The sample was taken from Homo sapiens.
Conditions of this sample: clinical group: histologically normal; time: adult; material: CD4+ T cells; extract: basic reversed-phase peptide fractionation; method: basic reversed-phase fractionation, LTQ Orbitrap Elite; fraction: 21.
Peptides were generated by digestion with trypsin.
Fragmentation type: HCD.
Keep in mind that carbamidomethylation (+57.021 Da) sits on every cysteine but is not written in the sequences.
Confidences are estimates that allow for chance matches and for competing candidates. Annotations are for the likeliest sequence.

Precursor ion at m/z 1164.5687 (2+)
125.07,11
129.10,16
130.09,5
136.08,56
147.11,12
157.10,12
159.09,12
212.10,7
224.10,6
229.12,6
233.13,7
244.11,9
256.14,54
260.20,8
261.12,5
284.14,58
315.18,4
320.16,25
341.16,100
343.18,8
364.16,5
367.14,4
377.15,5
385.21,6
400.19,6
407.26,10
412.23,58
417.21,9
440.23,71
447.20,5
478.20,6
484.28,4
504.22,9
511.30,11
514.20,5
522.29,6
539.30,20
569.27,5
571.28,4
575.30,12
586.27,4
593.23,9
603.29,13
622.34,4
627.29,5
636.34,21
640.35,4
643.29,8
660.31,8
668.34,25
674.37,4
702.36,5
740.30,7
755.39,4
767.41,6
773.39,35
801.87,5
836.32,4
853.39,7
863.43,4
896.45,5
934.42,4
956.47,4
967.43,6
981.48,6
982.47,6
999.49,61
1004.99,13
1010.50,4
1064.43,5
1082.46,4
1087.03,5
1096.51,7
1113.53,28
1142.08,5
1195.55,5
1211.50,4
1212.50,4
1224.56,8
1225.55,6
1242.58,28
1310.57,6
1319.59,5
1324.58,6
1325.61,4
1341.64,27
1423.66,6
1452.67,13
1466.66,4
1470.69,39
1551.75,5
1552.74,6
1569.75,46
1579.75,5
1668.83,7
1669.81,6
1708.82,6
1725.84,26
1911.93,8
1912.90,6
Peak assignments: 341.16 int PWG, 440.23 int PWGV, 999.49 y8, 284.14 int PW, 136.08 imm Y, 256.14 int PW-CO, 1569.75 y13, 1470.69 y12, 773.39 y6, 1113.53 y9, 1242.58 y10, 1341.64 y11, 1725.84 y15, 668.34 int PWGVVE, 320.16 b2, 636.34 y5, 539.30 int PWGVV, 129.10 a1, 1004.99 y17++, 603.29 b4, 1452.67 y12-H2O, 575.30 a4, 147.11 y1, 157.10 b1, 159.09 imm W, 407.26 y3, 593.23 int PEHND, 417.21 b3, 244.11 int WG, 504.22 int YPWG, 260.20 y2, 1911.93 y16, 660.31 b5, 1224.56 y10-H2O, 343.18 int WGV, 740.30 int PEHNDF, 1668.83 y14, 1096.51 y9-NH3, 212.10 int NP, 233.13 int YP-CO, 522.29 y4, 982.47 y8-NH3, 981.48 y8-H2O, 1552.74 y13-NH3, 229.12 int VE, 385.21 int GVVE, 1708.82 y15-NH3, 1225.55 y10-NH3, 478.20 int NPEH, 447.20 int YPW, 377.15 int NDF, 261.12 int YP, 364.16 int PEH, 514.20 int HNDF, 1551.75 y13-H2O, 130.09 y1-NH3, 956.47 y16++, 367.14 int HND, 755.39 y6-H2O, 863.43 y15++
Potential peptides:
1) (+43.01)-LYPWGVVEVENPEHNDFLK	0.99
PTMs: carbamylation on the N-terminus
Formula: C108H154N26O32
Calculated mass: 2327.1222 Da
Residues whose order the peaks leave open: P12-E13